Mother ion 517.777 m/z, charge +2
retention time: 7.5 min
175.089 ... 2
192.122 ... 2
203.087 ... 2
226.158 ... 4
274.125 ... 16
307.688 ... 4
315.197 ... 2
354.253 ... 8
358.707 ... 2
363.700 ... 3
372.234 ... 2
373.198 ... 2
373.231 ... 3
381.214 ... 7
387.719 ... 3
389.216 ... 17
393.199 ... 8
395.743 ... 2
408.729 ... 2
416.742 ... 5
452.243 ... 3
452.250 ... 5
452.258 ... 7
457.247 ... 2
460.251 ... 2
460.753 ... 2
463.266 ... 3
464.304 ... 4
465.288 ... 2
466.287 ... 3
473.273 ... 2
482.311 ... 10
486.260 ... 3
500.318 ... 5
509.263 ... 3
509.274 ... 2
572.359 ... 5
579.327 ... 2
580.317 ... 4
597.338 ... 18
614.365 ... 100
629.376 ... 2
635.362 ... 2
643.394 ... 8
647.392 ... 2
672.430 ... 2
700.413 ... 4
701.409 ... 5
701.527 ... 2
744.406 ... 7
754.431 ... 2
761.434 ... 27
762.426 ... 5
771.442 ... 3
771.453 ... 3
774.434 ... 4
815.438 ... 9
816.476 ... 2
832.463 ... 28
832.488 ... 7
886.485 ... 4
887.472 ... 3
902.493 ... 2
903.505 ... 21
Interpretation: MAAFPKKQN
Confidence: 99%
Molecular formula: C46H75N13O12S | Theoretical neutral mass: 1033.5379 Da | Bonds covered: 7 of 8 | Organism: Mus musculus | Precursor neutral mass: 1033.539 Da | Stretches of unproven order: P5-K6
Peak annotations:
614.365 → y(5)
832.463 → y(7)
761.434 → y(6)
903.505 → y(8)
597.338 → y(5)-NH3
389.216 → y(3)
274.125 → b(3)
482.311 → internal-PKKQ
815.438 → y(7)-NH3
354.253 → internal-PKK
452.258 → y(8)^2+
744.406 → y(6)-NH3
381.214 → y(6)^2+
416.742 → y(7)^2+
307.688 → y(5)^2+
226.158 → internal-PK
886.485 → y(8)-NH3
774.434 → b(7)
509.263 → precursor-NH3^2+
387.719 → b(7)^2+
175.089 → a(2)
203.087 → b(2)
902.493 → b(8)

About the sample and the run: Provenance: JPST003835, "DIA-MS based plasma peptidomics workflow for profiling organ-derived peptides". The material is from Mus musculus. Conditions of this sample: material: liver; extract: endogenous peptide extract. Proteolytic digestion was not part of the sample preparation. The instrument used was timsTOF HT.